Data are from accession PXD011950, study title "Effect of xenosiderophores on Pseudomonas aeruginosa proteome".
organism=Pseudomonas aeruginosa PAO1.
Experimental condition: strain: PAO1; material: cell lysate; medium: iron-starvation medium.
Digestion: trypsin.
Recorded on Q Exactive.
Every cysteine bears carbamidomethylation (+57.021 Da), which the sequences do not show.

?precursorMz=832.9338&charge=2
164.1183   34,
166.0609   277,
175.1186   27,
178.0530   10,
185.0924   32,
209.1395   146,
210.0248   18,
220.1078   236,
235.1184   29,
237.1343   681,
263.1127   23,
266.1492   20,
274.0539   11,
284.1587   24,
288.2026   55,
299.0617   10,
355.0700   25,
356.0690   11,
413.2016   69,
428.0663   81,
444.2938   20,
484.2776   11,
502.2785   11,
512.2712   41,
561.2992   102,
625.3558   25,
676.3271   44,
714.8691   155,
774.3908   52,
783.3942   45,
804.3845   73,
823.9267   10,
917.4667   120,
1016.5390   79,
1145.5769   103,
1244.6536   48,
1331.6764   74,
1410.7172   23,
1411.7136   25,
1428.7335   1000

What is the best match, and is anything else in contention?
VHPSVEVIQDSGELR, very high

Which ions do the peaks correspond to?
y1 175.12 | internal PS 185.09 | a2 209.14 | internal HP 235.12 | b2 237.13 | internal PSV-H2O 266.15 | internal PSV 284.16 | y2 288.20 | internal PSVE 413.20 | b5-H2O 502.28 | internal PSVEV 512.27 | y5 561.30 | internal PSVEVI 625.36 | y6 676.33 | y13++ 714.87 | y14-H2O++ 774.39 | y14++ 783.39 | y7 804.38 | parent-H2O++ 823.93 | y8 917.47 | y9 1016.54 | y10 1145.58 | y11 1244.65 | y12 1331.68 | y13-H2O 1410.72 | y13-NH3 1411.71 | y13 1428.73

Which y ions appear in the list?
y1, y2, y5, y6, y7, y8, y9, y10, y11, y12, y13 and y14.

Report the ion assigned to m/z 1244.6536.
The ion y11 gives the peak at m/z 1244.6536; it corresponds to the last 11 residues (VEVIQDSGELR), charge 1+.

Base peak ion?
Assignment for m/z 1428.7335: y13, i.e. the last 13 residues (PSVEVIQDSGELR), charge 1+.

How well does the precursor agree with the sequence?
Against the calculated m/z of 832.9338, the error is +0.1 ppm.